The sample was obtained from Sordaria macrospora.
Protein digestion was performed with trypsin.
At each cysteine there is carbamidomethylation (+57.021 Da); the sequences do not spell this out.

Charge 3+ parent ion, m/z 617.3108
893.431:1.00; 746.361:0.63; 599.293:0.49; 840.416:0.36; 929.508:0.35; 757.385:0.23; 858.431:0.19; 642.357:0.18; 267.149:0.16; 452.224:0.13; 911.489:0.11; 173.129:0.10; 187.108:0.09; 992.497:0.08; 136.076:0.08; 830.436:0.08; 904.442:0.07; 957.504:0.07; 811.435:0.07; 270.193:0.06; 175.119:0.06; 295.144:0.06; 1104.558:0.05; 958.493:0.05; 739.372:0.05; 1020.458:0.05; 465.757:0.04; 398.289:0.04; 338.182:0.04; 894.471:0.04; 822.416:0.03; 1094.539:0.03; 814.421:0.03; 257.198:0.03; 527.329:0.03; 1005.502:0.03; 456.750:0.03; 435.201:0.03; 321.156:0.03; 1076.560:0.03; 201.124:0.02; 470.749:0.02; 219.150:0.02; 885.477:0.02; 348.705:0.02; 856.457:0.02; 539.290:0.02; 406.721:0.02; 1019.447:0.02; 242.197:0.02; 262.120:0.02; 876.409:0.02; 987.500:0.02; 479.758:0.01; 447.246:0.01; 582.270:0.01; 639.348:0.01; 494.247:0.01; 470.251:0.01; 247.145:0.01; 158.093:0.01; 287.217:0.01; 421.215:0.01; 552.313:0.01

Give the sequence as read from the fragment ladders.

In neutral form, the 3+ precursor at m/z 617.3108 has a mass of 1848.911 Da.

The y ladder begins at 19.018 (water plus a proton) and is read from the C-terminus:
y1 175.119: +156.101 = R
y2 338.182: +163.063 = Y
y3 452.224: +114.042 = N
y4 599.293: +147.069 = F
y5 746.361: +147.068 = F
y6 893.431: +147.070 = F
y7 992.497: +99.066 = V
Subtracting the last y ion from MH+: 857.42 = unidentified residues

Starting from a proton (1.007), the b series reads from the N-terminus:
b2 270.193: +269.186 = possibly L/I + R
b3 398.289: +128.096 = K
b4 527.329: +129.040 = E
b5 642.357: +115.028 = D
b6 757.385: +115.028 = D
b7 858.431: +101.046 = T
b8 957.504: +99.073 = V
b9 1104.558: +147.054 = F

The steps fix <gap 269.186>KEDDTVFFFNYR, where a mass stands for residues that they leave open.

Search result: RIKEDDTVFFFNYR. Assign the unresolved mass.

269.186 = RI (calculated 269.185)
Its calculated mass is 1848.916 Da, and the precursor gives 1848.911.

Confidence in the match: 0.99
Peaks accounted for:
893.431  y6
746.361  y5
599.293  y4
840.416  b7-H2O
929.508  a8
757.385  b6
858.431  b7
642.357  b5
267.149  internal FF-CO
452.224  y3
173.129  internal TV-CO
992.497  y7
136.076  immonium Y
830.436  a7
957.504  b8
270.193  b2
175.119  y1
295.144  internal FF
1104.558  b9
739.372  b6-H2O
398.289  b3
338.182  y2
527.329  b4
435.201  y3-NH3
321.156  y2-NH3
201.124  internal TV
219.150  internal VF-CO
242.197  a2
262.120  internal FN
876.409  y6-NH3
582.270  y4-NH3
470.251  b8-H2O^2
247.145  internal VF
158.093  y1-NH3